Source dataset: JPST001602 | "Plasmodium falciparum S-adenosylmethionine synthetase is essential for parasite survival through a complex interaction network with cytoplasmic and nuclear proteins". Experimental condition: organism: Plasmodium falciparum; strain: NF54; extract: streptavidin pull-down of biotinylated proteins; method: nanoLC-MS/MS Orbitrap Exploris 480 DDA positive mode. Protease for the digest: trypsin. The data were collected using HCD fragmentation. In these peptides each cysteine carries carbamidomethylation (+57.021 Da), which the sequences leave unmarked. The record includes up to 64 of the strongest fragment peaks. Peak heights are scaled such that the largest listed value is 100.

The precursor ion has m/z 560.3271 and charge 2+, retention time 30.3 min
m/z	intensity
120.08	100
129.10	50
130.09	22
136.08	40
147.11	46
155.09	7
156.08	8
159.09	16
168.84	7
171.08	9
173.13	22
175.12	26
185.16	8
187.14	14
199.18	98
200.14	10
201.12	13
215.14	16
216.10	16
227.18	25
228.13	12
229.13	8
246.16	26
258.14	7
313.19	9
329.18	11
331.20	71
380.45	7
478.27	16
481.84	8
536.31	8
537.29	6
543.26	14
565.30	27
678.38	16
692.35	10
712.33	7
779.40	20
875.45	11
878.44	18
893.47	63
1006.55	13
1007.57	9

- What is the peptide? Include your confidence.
  * LLNTISFPSK (0.99)

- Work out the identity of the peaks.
  m/z 120.08: immonium F
m/z 199.18: a2
m/z 331.20: y3
m/z 893.47: y8
m/z 129.10: y1-H2O
m/z 147.11: y1
m/z 565.30: y5
m/z 227.18: b2
m/z 173.13: internal IS-CO
m/z 130.09: y1-NH3
m/z 478.27: y4
m/z 216.10: internal NT
m/z 215.14: internal TI
m/z 678.38: y6
m/z 187.14: internal TI-CO
m/z 201.12: internal IS
m/z 1006.55: y9
m/z 228.13: internal LN
m/z 875.45: y8-H2O
m/z 329.18: internal LNT
m/z 200.14: internal LN-CO
m/z 313.19: y3-H2O

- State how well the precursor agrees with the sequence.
  Computed m/z 560.3241, giving +5.4 ppm error.